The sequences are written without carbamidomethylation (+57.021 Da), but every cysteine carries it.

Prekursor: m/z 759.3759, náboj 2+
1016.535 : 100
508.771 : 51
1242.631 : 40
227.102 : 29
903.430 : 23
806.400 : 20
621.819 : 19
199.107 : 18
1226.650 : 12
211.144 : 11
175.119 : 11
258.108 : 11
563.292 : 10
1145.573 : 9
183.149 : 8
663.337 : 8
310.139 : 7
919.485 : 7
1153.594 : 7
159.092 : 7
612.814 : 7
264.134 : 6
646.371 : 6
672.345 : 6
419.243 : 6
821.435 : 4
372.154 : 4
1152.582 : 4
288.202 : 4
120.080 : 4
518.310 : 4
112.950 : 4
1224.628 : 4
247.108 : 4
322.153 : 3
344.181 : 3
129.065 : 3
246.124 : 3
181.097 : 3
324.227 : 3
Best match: SSTPEPLCQVMLR (firm)
Modified residues: only the fixed ones; Explained intensity: 77%; Cleavages seen: 11 of 12; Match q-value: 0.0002; Protein match: Lactoylglutathione lyase (GLYI-10, A0A0R0I5Z8); Protein's organism: Glycine max; Observed mass: 1516.737 Da
Assignments: 175.119 is y1, 181.097 is int TP-H2O, 183.149 is int PL-CO, 199.107 is int TP, 211.144 is int PL, 227.102 is int PE, 258.108 is b3-H2O, 288.202 is y2, 419.243 is y3, 508.771 is y8++, 518.310 is y4, 612.814 is y10-H2O++, 621.819 is y10++, 646.371 is y5, 663.337 is y11-H2O++, 672.345 is y11++, 806.400 is y6, 919.485 is y7, 1016.535 is y8, 1145.573 is y9, 1224.628 is y10-H2O, 1242.631 is y10

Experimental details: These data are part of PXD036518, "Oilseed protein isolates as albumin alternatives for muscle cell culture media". Alkaline extraction (pH 12.5), acid precipitation (pH 4.5), resolubilization at pH 7.2, 3 kDa ultrafiltration; DTT/IAA, S-trap trypsin digestion; nanoLC C18 100-min gradient, Orbitrap Exploris 480 DDA. Conditions of this sample: organism: Glycine max; material: soybean protein isolate; extract: alkaline extraction, acid precipitation, soluble at pH 7.2, ultrafiltration 3 kDa. Protease used: trypsin. Instrument: Orbitrap Exploris 480; fragmentation: HCD.